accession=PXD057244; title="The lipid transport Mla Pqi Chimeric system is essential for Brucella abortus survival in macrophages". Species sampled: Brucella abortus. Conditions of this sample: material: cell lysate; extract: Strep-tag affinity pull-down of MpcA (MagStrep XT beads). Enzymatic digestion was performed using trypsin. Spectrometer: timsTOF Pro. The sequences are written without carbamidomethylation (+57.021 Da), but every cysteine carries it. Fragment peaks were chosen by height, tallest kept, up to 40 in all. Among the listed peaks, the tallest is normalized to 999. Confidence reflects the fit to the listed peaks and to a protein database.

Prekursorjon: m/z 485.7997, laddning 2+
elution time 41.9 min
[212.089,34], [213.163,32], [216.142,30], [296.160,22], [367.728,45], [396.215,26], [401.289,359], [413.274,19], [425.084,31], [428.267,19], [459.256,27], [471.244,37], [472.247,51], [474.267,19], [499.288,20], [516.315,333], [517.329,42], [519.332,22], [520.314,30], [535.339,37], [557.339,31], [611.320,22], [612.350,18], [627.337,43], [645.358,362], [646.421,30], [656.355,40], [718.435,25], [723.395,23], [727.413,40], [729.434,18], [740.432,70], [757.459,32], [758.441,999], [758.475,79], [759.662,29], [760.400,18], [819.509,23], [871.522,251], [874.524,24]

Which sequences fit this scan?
{"VLLEN[Deamidated]LLR": "confident, 99%"}

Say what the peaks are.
[(213.163, "b2+"), (401.289, "y3+"), (471.244, "internal LLEN[Deamidated]"), (499.288, "y4-NH3+"), (516.315, "y4+"), (627.337, "y5-H2O+"), (645.358, "y5+"), (740.432, "y6-H2O+"), (758.441, "y6+"), (871.522, "y7+")]